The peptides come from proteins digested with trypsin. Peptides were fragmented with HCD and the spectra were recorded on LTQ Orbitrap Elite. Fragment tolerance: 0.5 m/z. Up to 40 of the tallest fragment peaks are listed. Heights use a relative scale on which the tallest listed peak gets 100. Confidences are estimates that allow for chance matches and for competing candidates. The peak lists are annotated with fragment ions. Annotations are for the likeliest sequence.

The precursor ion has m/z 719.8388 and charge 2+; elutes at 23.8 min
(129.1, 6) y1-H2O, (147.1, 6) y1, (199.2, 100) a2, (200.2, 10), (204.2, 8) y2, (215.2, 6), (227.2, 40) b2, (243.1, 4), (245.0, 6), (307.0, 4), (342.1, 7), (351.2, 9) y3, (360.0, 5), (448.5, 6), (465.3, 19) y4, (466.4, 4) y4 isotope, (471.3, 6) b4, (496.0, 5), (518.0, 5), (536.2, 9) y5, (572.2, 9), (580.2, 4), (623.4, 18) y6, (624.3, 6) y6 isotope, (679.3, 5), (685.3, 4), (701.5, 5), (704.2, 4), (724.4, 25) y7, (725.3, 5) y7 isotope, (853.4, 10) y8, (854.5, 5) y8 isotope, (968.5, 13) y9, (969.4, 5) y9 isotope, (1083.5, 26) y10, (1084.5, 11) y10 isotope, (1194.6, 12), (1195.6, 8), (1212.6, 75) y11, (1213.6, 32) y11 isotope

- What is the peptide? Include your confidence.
  LIEDDETSANFGK, probability 99%

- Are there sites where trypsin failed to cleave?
  None present.

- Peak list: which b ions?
  b2 and b4.